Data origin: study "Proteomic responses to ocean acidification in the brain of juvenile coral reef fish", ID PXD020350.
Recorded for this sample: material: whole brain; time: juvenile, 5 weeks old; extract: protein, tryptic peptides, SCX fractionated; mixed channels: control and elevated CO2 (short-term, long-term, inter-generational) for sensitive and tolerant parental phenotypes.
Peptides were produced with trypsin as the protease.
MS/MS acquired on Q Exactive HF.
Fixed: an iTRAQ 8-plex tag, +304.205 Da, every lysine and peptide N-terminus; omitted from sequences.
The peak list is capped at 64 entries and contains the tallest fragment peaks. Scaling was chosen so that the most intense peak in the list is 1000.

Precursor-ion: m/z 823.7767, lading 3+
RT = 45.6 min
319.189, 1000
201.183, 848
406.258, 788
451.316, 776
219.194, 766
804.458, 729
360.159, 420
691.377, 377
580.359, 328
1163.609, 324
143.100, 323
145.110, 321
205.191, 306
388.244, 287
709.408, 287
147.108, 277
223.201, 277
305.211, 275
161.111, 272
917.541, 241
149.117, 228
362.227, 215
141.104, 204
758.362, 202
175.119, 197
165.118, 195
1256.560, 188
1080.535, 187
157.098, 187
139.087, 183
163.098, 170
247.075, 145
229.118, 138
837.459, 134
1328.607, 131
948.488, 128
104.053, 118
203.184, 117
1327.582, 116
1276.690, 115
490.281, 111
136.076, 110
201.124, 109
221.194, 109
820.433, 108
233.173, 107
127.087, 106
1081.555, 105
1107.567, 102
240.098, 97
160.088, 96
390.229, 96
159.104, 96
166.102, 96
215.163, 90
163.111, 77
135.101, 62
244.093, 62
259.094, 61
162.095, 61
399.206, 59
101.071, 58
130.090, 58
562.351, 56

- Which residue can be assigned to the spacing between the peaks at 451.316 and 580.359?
  The spacing comes out at 129.043. That corresponds to glutamate (E), residue mass 129.043.

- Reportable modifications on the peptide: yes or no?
  No modification to report.

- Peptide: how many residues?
  Residues: 16.

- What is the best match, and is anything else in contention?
  1) TPMGIIMDLLDQQEEK (0.99)

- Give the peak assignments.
  Imm-Q 101.071, Imm-M 104.053, tag ion 305.211, internal IMD 360.159, internal PMGI 399.206, b(1) 406.258, y(1) 451.316, y(2)-H2O 562.351, y(2) 580.359, b(4) 691.377, y(3) 709.408, b(5) 804.458, y(4)-NH3 820.433, y(4) 837.459, b(6) 917.541, y(5)-NH3 948.488, y(6) 1080.535, b(8) 1163.609, b(9) 1276.690

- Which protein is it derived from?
  PRA1 family protein (A0A3Q1F755), residues 162 to 177.

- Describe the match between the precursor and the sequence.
  Against the calculated m/z of 823.7778, the error is -1.3 ppm.

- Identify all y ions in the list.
  y1, y2, y3, y4 and y6.